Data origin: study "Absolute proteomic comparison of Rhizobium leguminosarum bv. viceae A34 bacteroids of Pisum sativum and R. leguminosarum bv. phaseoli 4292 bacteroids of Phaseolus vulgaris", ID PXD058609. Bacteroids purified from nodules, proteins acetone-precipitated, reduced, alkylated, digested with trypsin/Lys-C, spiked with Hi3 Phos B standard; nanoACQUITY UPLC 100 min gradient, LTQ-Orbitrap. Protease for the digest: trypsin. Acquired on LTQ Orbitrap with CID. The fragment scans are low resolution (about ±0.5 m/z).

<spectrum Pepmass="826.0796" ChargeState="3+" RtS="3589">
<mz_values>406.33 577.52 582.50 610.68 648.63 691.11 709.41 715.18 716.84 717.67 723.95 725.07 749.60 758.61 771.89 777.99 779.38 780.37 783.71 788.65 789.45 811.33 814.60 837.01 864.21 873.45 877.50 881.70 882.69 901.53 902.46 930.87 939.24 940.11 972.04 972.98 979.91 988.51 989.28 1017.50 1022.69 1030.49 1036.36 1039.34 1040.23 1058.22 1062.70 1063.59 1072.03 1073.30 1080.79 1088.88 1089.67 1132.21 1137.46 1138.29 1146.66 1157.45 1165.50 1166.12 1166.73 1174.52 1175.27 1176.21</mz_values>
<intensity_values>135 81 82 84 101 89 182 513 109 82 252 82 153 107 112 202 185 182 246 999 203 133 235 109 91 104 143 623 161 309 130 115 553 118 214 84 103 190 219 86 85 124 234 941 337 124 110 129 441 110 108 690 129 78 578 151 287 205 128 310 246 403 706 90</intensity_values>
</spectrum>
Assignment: KGDVTVDADEYIRHGATIEAMGK (confidence 50%); KGDVTVDADEYIRHGATLEAMGK (confidence 50%)
Leucine and isoleucine cannot be told apart here.
Measured neutral mass: 2475.217 Da
Annotated peaks (top candidate):
406.33 → y4+
723.95 → y13++
788.65 → y14++
877.50 → y9+
881.70 → y16++
901.53 → b9+
902.46 → b9+ iso1
939.24 → y17++
988.51 → y18++
1030.49 → b10+
1036.36 → b19++
1039.34 → y19++
1062.70 → b20-H2O++
1088.88 → y20++
1137.46 → b21++
1174.52 → y22++